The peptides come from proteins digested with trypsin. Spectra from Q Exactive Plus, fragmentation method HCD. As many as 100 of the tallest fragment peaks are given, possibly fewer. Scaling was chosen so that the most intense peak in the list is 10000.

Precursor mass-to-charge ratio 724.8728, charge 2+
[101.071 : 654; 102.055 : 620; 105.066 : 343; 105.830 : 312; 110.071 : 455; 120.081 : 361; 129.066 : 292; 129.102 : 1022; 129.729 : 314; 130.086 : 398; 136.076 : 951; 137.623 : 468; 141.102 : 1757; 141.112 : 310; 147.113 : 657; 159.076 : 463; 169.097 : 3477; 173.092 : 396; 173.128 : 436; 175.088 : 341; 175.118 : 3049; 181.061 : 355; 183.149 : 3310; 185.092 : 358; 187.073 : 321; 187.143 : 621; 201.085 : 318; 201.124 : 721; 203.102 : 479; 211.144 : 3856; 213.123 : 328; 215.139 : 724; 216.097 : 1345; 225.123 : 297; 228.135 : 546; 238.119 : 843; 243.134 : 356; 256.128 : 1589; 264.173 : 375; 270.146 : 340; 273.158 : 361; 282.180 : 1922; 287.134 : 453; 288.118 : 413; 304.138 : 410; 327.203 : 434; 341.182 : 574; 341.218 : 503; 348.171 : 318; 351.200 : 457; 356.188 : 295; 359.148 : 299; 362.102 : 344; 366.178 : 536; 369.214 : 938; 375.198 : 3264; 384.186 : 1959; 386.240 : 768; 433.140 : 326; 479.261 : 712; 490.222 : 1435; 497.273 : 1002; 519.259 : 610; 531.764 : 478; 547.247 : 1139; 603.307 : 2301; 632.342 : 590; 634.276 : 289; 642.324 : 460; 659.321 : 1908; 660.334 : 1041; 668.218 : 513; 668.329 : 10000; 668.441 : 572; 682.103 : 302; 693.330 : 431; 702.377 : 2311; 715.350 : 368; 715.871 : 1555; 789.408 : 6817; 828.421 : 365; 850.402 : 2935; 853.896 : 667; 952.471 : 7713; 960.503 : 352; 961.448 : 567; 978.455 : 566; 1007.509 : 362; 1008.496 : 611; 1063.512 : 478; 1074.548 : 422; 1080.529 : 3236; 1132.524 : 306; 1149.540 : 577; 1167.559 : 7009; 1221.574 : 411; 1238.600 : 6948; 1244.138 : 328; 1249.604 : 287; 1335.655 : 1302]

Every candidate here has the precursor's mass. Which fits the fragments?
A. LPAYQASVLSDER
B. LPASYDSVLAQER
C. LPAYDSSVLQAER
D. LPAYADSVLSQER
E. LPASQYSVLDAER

LPASQYSVLDAER, candidate E. The number of matched b and y ions is 7 for A, 9 for B, 9 for C, 9 for D and 18 for E.

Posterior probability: 99%
Peak labels: 668.329 = y12++; 952.471 = y8; 1167.559 = y10; 1238.600 = y11; 789.408 = y7; 211.144 = b2; 169.097 = internal PA; 183.149 = a2; 375.198 = y3; 1080.529 = y9; 175.118 = y1; 702.377 = y6; 603.307 = y5; 384.186 = internal PASQ; 282.180 = b3; 659.321 = y12-H2O++; 141.102 = internal PA-CO; 256.128 = internal PAS; 715.871 = precursor-H2O++; 490.222 = y4; 216.097 = internal SQ; 1335.655 = y12; 547.247 = internal PASQY; 660.334 = b6; 497.273 = b5; 136.076 = immonium Y; 369.214 = b4; 238.119 = internal PAS-H2O; 479.261 = b5-H2O; 101.071 = immonium Q; 102.055 = immonium E; 632.342 = a6; 341.218 = a4; 531.764 = y9-H2O++; 1063.512 = y9-NH3; 159.076 = internal AS; 642.324 = b6-H2O; 351.200 = b4-H2O; 287.134 = y2-NH3; 1074.548 = b10; 1221.574 = y11-NH3; 173.092 = internal AE-CO; 264.173 = b3-H2O; 828.421 = b8-H2O; 187.073 = internal DA; 201.085 = internal AE